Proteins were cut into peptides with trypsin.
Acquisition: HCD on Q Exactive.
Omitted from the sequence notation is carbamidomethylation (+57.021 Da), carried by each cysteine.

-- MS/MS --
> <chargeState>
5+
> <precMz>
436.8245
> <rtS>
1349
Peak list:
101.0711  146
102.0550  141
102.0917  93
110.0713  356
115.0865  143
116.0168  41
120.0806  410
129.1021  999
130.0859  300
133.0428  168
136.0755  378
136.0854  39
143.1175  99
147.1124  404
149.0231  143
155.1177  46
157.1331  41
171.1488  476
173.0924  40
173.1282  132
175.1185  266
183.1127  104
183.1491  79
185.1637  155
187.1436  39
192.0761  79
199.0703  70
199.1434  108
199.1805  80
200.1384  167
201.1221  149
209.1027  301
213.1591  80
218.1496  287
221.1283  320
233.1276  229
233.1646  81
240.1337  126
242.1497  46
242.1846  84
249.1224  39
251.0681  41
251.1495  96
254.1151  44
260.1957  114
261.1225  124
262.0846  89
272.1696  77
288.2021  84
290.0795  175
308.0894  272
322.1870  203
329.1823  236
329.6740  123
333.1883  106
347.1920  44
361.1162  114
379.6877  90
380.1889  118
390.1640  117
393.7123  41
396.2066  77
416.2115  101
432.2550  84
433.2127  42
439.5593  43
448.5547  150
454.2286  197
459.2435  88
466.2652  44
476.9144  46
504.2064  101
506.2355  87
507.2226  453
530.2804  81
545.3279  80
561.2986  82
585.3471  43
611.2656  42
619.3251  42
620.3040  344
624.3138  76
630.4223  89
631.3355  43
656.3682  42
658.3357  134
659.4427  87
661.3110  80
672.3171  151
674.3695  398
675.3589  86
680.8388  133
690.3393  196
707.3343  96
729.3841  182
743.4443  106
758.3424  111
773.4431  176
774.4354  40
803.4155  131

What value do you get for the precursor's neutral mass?
Result 2179.086 Da; calc: (m/z − 1.00728) × 5.

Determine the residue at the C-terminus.
K (lysine).

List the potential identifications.
AHLHAQAKPYENISLCQ[Deamidated]AK
Match confidence: 99%

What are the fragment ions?
| m/z | ion |
|---|---|
| 129.10 | y1-H2O |
| 507.22 | y4 |
| 147.11 | y1 |
| 136.08 | immonium Y |
| 110.07 | immonium H |
| 620.30 | y5 |
| 209.10 | b2 |
| 130.09 | y1-NH3 |
| 218.15 | y2 |
| 329.18 | y3-H2O |
| 322.19 | b3 |
| 454.23 | b12³⁺ |
| 729.38 | b7 |
| 133.04 | immonium C(cam) |
| 200.14 | y2-H2O |
| 201.12 | y2-NH3 |
| 101.07 | immonium Q |
| 102.06 | immonium E |
| 658.34 | b6 |
| 680.84 | b12²⁺ |
| 329.67 | b6²⁺ |
| 390.16 | PYE internal |
| 361.12 | CQ[Deamidated]A internal |
| 416.21 | b11³⁺ |
| 504.21 | PYEN internal |
| 707.33 | y6 |
| 459.24 | b4 |
| 530.28 | b5 |
| 347.19 | y3 |
| 254.12 | y4²⁺ |